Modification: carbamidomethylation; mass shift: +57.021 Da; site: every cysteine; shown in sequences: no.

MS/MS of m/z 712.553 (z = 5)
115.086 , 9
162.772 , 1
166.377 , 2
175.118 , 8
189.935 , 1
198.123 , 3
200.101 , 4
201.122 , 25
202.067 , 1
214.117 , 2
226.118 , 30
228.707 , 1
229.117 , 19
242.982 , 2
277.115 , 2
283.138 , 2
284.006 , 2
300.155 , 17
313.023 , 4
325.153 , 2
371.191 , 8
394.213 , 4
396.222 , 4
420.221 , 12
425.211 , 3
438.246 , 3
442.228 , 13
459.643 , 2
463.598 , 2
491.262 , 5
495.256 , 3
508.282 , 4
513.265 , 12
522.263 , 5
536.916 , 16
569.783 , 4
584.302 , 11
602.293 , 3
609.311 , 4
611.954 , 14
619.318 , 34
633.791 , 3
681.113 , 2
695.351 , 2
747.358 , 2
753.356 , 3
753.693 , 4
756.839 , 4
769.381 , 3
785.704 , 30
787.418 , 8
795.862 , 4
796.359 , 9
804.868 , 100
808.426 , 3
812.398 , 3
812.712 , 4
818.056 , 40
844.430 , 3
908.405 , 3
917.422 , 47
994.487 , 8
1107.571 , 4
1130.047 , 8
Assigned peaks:
175.118,y1 +R
609.311,y4 +RYD
633.791,y12++
804.868,y16++
536.916,y16+++
917.422,y18++ +PQ
611.954,y18+++
753.356,y22+++
785.704,y23+++ +P
818.056,y24+++ +P
229.117,b2 +DL
300.155,b3 +A
371.191,b4 +A
442.228,b5 +A
513.265,b6 +A
584.302,b7 +A
769.381,b9 +QG
994.487,b11 +PQ
1107.571,b12 +L
795.862,y16-H2O++
796.359,y16-NH3++
495.256,b6-H2O
201.122,a2
198.123,PQ-CO internal
200.101,AQ internal
214.117,AAA internal
226.118,PQ internal
283.138,QGP internal
396.222,GPQL internal
420.221,PPPQ internal
425.211,PQAQ internal
491.262,PPPQA internal
522.263,PPQAQ internal
619.318,PPPQAQ internal
753.693,y22+++ isotope
Sequence: DLAAAAAQGPQLPPPQAQPQPSGTGGGVSGQDRYDR (90%)
Elemental formula: C150H236N48O53
Source protein: Interferon regulatory factor 2-binding protein 1 (IRF2BP1, Q8IU81)
Residues: 79-114
Species: Homo sapiens
Observed mass: 3557.729 Da
Residues the ladder does not order: D1-L2, Q8-G9, P10-Q11, P15-Q18, P19-Q20, P21-T24, G25-D32, R33-D35

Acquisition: This sample is of Homo sapiens origin. Enzyme used for proteolysis: trypsin. The fragments were produced by HCD.